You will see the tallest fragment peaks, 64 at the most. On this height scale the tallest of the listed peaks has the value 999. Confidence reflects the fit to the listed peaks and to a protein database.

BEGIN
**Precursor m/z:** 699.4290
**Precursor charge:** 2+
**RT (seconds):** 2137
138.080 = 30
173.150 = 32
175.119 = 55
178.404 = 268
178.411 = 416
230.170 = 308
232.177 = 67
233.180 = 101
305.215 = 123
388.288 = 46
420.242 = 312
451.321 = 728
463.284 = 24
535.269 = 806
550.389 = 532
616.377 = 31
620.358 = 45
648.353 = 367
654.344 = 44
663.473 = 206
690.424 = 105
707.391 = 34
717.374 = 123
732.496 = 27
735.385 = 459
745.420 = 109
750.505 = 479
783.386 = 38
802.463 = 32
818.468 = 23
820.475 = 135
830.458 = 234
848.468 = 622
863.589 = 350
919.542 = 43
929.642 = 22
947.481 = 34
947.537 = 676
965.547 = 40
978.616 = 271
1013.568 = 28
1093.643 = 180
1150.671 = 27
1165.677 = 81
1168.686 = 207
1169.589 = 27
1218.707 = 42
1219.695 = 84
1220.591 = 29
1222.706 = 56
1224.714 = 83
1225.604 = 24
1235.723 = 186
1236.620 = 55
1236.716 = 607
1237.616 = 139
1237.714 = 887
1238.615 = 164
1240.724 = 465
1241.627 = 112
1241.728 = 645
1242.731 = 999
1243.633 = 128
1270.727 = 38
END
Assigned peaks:
- y1, 451.32
- y2, 550.39
- y3, 663.47
- y4, 750.51
- y5, 863.59
- y6, 978.62
- b1, 420.24
- b2, 535.27
- b3, 648.35
- b4, 735.39
- b5, 848.47
- b6, 947.54
- y4-18, 732.50
- b4-18, 717.37
- b5-18, 830.46
- a3, 620.36
- a4, 707.39
- a5, 820.48
- a6, 919.54
- precursor-18(2+), 690.42
- tag ion, 305.22
Match: (+304.21)-DDISIVK(+304.21)
ID confidence: very high, 99%
Competing matches: none close
Modified residues: a TMTpro tag on the N-terminus and a TMTpro tag on K7
Precursor error: +0.8 ppm
Matched intensity: 49%
Backbone bonds with an ion: 6 of 6
Protein: Translation initiation factor IF-2, mitochondrial (MTIF2, P46199)
Taxon: Homo sapiens
Precursor neutral mass: 1396.843 Da

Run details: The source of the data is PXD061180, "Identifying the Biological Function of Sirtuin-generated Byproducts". Species: Homo sapiens. Sample conditions: strain: HCT116; material: cell lysate; extract: soluble fraction after 48-58 °C heat gradient; multiplexed treatments: water control, O-acetyl-ADP-ribose, ADP-ribose, nicotinamide, NAD, AMP (1 mM each). Proteins were subjected to digestion with trypsin. The fragmentation method was HCD, and the measurements were made on Orbitrap Fusion Lumos.